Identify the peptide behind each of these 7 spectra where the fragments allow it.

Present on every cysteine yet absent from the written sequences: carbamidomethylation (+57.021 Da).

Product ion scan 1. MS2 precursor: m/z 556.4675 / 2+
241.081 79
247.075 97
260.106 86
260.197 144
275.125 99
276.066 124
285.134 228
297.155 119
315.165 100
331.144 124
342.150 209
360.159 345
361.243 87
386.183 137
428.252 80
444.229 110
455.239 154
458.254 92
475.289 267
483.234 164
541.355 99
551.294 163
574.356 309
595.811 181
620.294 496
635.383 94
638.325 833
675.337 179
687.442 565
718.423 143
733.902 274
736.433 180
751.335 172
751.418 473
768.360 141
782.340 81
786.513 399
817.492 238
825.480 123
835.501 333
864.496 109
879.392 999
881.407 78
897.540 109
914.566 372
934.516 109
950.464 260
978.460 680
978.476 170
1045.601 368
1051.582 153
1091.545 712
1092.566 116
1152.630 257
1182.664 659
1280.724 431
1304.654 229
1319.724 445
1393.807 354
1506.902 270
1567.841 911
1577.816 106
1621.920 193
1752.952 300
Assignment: unknown

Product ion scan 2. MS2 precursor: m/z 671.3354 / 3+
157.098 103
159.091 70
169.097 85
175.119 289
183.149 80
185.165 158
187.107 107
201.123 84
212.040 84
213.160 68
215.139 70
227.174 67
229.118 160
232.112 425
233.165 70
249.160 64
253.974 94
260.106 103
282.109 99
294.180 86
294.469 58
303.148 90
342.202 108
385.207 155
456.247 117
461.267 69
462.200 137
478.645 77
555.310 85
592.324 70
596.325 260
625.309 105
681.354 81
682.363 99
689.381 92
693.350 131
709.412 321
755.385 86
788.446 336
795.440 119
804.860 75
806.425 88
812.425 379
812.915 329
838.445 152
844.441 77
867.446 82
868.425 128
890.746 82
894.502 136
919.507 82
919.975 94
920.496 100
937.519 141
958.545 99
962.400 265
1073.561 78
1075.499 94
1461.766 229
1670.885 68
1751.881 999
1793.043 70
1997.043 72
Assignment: not identified

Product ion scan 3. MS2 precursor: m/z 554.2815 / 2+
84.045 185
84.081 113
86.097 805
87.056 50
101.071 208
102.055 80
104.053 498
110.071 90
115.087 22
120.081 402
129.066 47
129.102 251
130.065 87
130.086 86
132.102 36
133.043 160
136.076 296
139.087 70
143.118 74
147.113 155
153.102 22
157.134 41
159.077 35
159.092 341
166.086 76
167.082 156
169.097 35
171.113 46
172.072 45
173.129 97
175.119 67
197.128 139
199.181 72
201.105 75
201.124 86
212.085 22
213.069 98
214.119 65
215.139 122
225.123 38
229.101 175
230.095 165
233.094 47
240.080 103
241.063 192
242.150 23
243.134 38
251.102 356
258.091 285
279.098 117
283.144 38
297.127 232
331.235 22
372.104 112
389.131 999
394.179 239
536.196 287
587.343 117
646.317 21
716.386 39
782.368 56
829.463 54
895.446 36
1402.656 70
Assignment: DYLEPETIK
Match confidence: likely, 65%
Annotated peaks: {"immonium E-H2O": 84.045, "immonium K-NH3": 84.081, "immonium L/I": 86.097, "immonium E": 102.055, "y1-H2O": 129.102, "y1-NH3": 130.086, "immonium Y": 136.076, "y1": 147.113, "a2": 251.102, "b2": 279.098, "y5": 587.343, "y6": 716.386, "y7": 829.463}

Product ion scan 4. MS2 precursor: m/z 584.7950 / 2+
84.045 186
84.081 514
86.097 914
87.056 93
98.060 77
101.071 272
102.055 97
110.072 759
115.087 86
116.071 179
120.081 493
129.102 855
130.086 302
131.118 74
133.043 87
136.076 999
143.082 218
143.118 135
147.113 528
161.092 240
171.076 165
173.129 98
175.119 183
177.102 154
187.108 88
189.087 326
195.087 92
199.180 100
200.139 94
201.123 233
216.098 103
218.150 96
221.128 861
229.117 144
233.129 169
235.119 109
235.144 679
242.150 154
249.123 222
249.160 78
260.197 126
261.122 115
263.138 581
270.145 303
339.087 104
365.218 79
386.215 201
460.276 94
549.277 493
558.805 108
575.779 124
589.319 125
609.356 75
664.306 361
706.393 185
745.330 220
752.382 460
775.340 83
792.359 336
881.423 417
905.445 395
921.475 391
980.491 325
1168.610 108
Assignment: no peptide assigned

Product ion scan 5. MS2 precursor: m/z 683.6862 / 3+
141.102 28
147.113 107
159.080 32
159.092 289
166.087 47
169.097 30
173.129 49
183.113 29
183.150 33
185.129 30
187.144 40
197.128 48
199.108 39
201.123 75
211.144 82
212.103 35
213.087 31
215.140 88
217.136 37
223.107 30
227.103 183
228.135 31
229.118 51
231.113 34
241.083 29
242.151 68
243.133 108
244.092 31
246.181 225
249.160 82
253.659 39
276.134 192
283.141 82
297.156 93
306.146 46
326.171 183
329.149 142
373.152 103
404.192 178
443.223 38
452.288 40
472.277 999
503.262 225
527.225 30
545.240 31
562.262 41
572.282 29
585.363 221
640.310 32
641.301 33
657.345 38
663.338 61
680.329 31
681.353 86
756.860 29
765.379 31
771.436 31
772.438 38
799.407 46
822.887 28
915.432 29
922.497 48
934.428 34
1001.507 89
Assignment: not identified

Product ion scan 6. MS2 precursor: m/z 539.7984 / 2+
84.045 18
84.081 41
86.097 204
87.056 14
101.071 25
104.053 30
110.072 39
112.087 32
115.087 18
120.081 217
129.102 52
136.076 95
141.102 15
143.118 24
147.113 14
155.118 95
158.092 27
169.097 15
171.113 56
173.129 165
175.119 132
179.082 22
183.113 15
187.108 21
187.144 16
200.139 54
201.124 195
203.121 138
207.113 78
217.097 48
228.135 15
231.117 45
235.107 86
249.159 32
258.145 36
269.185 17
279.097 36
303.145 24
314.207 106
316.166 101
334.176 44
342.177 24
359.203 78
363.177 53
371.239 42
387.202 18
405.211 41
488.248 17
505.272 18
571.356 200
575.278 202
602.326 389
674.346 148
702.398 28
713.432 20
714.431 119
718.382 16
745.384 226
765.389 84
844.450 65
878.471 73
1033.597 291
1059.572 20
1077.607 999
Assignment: SLLGTVADFR
Match confidence: possible, 45%
Annotated peaks: {"immonium L/I": 86.097, "immonium R-NH3": 112.087, "immonium F": 120.081, "y1-NH3": 158.092, "a2": 173.129, "y1": 175.119, "b2-H2O": 183.113, "b2": 201.124, "int GTV": 258.145, "b3": 314.207, "y7": 765.389, "y8": 878.471}

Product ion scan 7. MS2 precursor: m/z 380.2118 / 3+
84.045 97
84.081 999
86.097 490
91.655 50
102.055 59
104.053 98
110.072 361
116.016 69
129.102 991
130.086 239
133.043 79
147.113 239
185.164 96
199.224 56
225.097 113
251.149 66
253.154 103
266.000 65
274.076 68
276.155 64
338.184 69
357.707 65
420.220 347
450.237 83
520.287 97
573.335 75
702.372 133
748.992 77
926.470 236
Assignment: not identified

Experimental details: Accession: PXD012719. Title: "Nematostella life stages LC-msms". Sample: Nematostella vectensis. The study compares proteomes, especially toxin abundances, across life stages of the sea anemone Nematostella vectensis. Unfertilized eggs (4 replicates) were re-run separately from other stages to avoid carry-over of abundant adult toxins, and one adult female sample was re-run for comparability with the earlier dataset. The digesting enzyme was trypsin. MS instrument: Q Exactive. Charge deconvolution was applied to those fragments whose charge was readable.